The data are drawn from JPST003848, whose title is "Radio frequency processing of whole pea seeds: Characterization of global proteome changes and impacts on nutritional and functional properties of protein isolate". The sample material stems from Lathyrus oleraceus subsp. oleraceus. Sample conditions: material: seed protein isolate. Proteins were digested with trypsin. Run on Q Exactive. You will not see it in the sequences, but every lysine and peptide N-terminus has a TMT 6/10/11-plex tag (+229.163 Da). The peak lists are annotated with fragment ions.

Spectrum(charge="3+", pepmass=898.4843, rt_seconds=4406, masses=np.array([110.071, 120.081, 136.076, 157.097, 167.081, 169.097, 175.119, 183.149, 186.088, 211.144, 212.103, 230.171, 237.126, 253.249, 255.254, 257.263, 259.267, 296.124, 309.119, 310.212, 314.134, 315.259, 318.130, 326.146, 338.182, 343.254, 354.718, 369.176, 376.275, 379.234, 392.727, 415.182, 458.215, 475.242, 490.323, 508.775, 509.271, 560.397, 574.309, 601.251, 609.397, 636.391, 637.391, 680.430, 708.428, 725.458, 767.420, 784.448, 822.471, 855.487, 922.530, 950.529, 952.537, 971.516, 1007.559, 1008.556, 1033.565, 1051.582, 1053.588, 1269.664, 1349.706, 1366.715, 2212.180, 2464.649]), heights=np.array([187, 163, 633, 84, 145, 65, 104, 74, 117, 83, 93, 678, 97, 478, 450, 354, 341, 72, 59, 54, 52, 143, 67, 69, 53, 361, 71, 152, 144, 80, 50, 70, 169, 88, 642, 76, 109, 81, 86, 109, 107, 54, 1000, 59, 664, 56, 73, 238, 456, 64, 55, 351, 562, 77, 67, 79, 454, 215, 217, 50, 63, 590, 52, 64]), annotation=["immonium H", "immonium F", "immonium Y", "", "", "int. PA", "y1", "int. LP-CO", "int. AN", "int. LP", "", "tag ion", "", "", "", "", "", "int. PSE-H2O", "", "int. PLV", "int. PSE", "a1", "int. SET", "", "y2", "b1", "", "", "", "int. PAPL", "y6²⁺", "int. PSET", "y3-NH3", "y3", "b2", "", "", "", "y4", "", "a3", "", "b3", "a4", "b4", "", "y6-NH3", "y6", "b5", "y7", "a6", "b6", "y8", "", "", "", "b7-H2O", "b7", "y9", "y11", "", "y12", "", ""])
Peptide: IFFANQTYLPSETPAPLVHYR 0.99
Modified residues: only the fixed ones | Monoisotopic mass: 2692.4216 Da | Precursor error: +3.5 ppm | Matched intensity: 73% | Bonds covered: 17 of 20 | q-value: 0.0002